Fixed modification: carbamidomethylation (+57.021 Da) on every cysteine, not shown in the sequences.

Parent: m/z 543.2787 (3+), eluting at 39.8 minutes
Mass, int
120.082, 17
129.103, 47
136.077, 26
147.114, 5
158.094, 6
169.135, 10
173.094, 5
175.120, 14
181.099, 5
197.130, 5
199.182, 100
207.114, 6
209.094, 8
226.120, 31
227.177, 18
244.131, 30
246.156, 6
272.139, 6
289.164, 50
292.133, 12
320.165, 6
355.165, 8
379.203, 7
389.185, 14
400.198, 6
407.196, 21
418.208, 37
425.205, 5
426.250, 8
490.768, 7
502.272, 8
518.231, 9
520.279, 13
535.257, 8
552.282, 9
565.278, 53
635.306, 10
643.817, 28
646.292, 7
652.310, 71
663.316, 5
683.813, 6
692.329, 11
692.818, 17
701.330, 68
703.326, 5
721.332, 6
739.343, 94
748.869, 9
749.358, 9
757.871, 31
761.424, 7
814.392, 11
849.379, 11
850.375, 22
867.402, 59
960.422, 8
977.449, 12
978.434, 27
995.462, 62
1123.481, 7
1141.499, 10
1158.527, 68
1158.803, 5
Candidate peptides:
1) IIDKYQQSSFEGGR, 99%
Chemical formula: C71H110N20O24
Precursor error: +8.6 ppm
Intensity explained: 79%
Bond coverage: 12 of 13
Observed mass: 1626.814 Da
Residues whose order the peaks leave open: none
Peak labels:
- y_1, 175.120
- y_3, 289.164
- y_4, 418.208
- y_5, 565.278
- y_6, 652.310
- y_7, 739.343
- y_8, 867.402
- y_9, 995.462
- y_10, 1158.527
- y_11^2, 643.817
- y_12^2, 701.330
- y_13^2, 757.871
- b_2, 227.177
- b_6, 761.424
- y_1-NH3, 158.094
- y_3-NH3, 272.139
- y_4-H2O, 400.198
- y_7-H2O, 721.332
- y_8-NH3, 850.375
- y_9-H2O, 977.449
- y_9-NH3, 978.434
- y_10-NH3, 1141.499
- y_11-NH3^2, 635.306
- y_12-H2O^2, 692.329
- y_12-NH3^2, 692.818
- y_13-H2O^2, 748.869
- y_13-NH3^2, 749.358
- a_2, 199.182
- int. DK, 244.131
- int. YQ, 292.133
- int. DKY, 407.196
- int. IDKY, 520.279
- int. DKYQ, 535.257
- Imm-F, 120.082
- Imm-Y, 136.077

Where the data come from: Proteolysis was carried out with trypsin. Measured on Orbitrap Fusion Lumos (HCD).